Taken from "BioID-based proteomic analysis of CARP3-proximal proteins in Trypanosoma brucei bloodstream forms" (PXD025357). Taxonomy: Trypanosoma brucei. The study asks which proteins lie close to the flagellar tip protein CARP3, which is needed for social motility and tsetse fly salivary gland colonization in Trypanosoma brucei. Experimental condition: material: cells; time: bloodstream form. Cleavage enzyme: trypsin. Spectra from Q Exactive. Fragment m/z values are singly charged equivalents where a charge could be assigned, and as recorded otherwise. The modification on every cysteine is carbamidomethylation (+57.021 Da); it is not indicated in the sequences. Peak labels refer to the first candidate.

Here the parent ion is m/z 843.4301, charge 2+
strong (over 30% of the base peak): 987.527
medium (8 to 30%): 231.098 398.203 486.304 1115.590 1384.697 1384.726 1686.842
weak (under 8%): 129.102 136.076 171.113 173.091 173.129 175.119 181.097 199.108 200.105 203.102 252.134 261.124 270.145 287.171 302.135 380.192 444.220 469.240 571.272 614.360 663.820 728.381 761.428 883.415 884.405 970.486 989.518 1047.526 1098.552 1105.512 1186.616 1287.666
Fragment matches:
m/z 175.119: y1 +R
m/z 486.304: y4 +PTL
m/z 614.360: y5 +Q
m/z 761.428: y6 +F
m/z 987.527: y8 +PE
m/z 1115.590: y9 +Q
m/z 1186.616: y10 +A
m/z 1287.666: y11 +T
m/z 1384.726: y12 +P
m/z 728.381: y13++ +A
m/z 231.098: b2 +TE
m/z 302.135: b3 +A
m/z 571.272: b6 +PTA
m/z 970.486: y8-NH3
m/z 1098.552: y9-NH3
m/z 203.102: a2
m/z 171.113: internal-PT-CO
m/z 173.091: internal-TA
m/z 181.097: internal-PT-H2O
m/z 199.108: internal-PT
m/z 252.134: internal-APT-H2O
m/z 270.145: internal-APT
m/z 398.203: internal-PTAQ
Top hit: TEAPTAQPEFQPTLR
Match confidence: confident, 99%
Runners-up: none
Chemical formula: C74H116N20O25
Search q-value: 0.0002
Protein match: RRM domain-containing protein (Tb03.27F10.290, Q57WY6)
Protein's organism: Trypanosoma brucei
Precursor neutral mass: 1684.846 Da
Residues the ladder does not order: T1-E2, P8-E9, P12-L14